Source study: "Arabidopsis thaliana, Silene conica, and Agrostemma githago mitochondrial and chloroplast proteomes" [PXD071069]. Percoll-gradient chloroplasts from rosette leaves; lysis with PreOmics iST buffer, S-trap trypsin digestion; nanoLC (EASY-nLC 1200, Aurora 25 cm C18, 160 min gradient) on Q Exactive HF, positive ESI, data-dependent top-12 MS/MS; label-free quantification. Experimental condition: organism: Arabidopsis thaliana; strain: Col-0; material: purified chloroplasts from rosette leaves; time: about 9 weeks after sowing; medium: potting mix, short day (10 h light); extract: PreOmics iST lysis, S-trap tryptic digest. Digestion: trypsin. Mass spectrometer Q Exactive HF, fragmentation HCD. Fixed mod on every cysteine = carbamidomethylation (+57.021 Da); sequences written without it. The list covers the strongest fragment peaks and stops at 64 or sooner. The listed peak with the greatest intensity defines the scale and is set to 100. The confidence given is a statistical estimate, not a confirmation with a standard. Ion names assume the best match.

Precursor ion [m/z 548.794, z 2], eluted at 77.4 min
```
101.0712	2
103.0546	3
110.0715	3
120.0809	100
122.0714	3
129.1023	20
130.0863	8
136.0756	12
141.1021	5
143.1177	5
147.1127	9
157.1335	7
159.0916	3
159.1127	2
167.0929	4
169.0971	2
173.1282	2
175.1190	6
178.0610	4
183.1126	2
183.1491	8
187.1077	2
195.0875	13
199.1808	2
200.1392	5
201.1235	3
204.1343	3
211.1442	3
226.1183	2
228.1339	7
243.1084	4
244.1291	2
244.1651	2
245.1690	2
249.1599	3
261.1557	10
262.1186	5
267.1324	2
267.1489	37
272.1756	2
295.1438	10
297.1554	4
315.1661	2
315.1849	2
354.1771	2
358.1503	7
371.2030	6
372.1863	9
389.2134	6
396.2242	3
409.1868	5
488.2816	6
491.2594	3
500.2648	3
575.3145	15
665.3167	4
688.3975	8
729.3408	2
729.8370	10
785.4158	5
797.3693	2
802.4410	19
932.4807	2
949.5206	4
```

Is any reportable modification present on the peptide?
None to report.

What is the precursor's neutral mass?
The m/z less the proton mass (1.00728), all multiplied by 2, is 1095.573 Da.

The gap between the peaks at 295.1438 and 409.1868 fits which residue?
Observed 114.0430, residue mass 114.0429, matched to asparagine (N).

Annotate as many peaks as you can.
101.0712 Imm-Q, 120.0809 Imm-F, 129.1023 y1-H2O, 130.0863 y1-NH3, 147.1127 y1, 159.1127 internal-SV-CO, 169.0971 internal-SV-H2O, 173.1282 internal-LS-CO, 183.1126 internal-LS-H2O, 187.1077 internal-SV, 200.1392 internal-NL-CO, 201.1235 internal-LS, 228.1339 internal-NL, 243.1084 internal-QN, 244.1291 y2-NH3, 261.1557 y2, 262.1186 internal-FN, 267.1489 a2, 295.1438 b2, 297.1554 internal-NLS-H2O, 315.1661 internal-NLS, 371.2030 y3-H2O, 372.1863 y3-NH3, 389.2134 y3, 409.1868 b3, 488.2816 y4, 575.3145 y5, 688.3975 y6, 785.4158 y7-NH3, 802.4410 y7

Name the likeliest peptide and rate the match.
FFNLSVQNK [0.99]

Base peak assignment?
Peak m/z 120.0809 -> Imm-F: the immonium ion of phenylalanine.